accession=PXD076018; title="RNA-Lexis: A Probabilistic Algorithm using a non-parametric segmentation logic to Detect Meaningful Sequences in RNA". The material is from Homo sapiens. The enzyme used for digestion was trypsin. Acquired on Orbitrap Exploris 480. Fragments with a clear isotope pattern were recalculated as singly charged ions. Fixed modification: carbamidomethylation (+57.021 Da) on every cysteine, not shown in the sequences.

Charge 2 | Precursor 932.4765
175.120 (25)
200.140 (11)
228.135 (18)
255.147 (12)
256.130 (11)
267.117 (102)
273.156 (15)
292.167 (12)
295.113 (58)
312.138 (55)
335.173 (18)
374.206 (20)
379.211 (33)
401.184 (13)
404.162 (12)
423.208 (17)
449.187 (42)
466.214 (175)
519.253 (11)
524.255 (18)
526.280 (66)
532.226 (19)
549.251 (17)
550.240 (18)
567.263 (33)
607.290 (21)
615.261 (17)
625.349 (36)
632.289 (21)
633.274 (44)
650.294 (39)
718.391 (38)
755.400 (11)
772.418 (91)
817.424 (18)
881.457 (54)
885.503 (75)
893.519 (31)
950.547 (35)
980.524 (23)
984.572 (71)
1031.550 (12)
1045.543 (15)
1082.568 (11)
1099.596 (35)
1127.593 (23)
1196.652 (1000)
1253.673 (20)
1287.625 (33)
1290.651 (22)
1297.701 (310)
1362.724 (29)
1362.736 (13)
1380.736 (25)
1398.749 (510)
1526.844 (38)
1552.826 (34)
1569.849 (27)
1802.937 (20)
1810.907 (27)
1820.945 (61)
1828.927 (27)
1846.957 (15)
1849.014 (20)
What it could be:
- MYK[Carbamyl]TTPDVIFVFGFR, fairly confident, 90%
Mods: carbamylation on K3
Molecular formula: C89H130N20O22S
Precursor mass error: -0.3 ppm
Matched intensity: 77%
Backbone bonds with an ion: 12 of 14
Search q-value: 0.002
Species: Homo sapiens
Precursor neutral mass: 1862.938 Da
Order not fixed by the main ion series: M1-Y2, G13-F14
Peaks accounted for:
175.120 (25) <y1>
200.140 (11) <n/a>
228.135 (18) <n/a>
255.147 (12) <internal K[Carbamyl]T-H2O>
256.130 (11) <n/a>
267.117 (102) <a2>
273.156 (15) <internal K[Carbamyl]T>
292.167 (12) <n/a>
295.113 (58) <b2>
312.138 (55) <n/a>
335.173 (18) <internal YK[Carbamyl]>
374.206 (20) <internal K[Carbamyl]TT>
379.211 (33) <y3>
401.184 (13) <n/a>
404.162 (12) <n/a>
423.208 (17) <n/a>
449.187 (42) <b3-NH3>
466.214 (175) <b3>
519.253 (11) <n/a>
524.255 (18) <n/a>
526.280 (66) <y4>
532.226 (19) <n/a>
549.251 (17) <b4-H2O>
550.240 (18) <b4-NH3>
567.263 (33) <b4>
607.290 (21) <n/a>
615.261 (17) <n/a>
625.349 (36) <y5>
632.289 (21) <n/a>
633.274 (44) <n/a>
650.294 (39) <b5-H2O>
718.391 (38) <n/a>
755.400 (11) <n/a>
772.418 (91) <y6>
817.424 (18) <n/a>
881.457 (54) <n/a>
885.503 (75) <y7>
893.519 (31) <n/a>
950.547 (35) <n/a>
980.524 (23) <n/a>
984.572 (71) <y8>
1031.550 (12) <n/a>
1045.543 (15) <n/a>
1082.568 (11) <y9-NH3>
1099.596 (35) <y9>
1127.593 (23) <n/a>
1196.652 (1000) <y10>
1253.673 (20) <n/a>
1287.625 (33) <n/a>
1290.651 (22) <n/a>
1297.701 (310) <y11>
1362.724 (29) <n/a>
1362.736 (13) <n/a>
1380.736 (25) <y12-H2O>
1398.749 (510) <y12>
1526.844 (38) <n/a>
1552.826 (34) <y13-NH3>
1569.849 (27) <y13>
1802.937 (20) <n/a>
1810.907 (27) <n/a>
1820.945 (61) <n/a>
1828.927 (27) <n/a>
1846.957 (15) <n/a>
1849.014 (20) <n/a>